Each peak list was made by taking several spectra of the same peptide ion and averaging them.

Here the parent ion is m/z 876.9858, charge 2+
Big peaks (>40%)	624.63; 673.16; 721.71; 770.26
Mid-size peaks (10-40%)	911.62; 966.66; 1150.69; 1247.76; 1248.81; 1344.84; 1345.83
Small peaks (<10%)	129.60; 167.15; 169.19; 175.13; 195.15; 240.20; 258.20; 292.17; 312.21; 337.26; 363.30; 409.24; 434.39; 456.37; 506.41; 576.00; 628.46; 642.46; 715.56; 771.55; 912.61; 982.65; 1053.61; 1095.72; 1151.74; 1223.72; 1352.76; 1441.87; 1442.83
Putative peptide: VDPPPPPAAPVSPAAITR
Estimated probability: 99%
Modifications: none; Monoisotopic mass: 1751.9570 Da; Share of listed intensity explained: 88%; Bond coverage: 11 of 17; Residues the ladder does not order: V1-D2, P10-V11, P13-T17
Assigned peaks: 175.13 (y1) | 258.20 (y2-H2O) | 312.21 (b3) | 409.24 (b4) | 456.37 (y9++) | 506.41 (b5) | 576.00 (y12++) | 624.63 (y13++) | 628.46 (y6) | 673.16 (y14++) | 715.56 (y7) | 721.71 (y15++) | 770.26 (y16++) | 771.55 (b8) | 911.62 (y9) | 912.61 (y9 M+1) | 982.65 (y10) | 1053.61 (y11) | 1150.69 (y12) | 1151.74 (y12 M+1) | 1247.76 (y13) | 1248.81 (y13 M+1) | 1344.84 (y14) | 1345.83 (y14 M+1) | 1441.87 (y15) | 1442.83 (y15 M+1)

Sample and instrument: Sampled organism(s): Zea mays. Ion dissociation was performed by HCD. Fragments were measured at unit resolution, so match them within 0.5 m/z.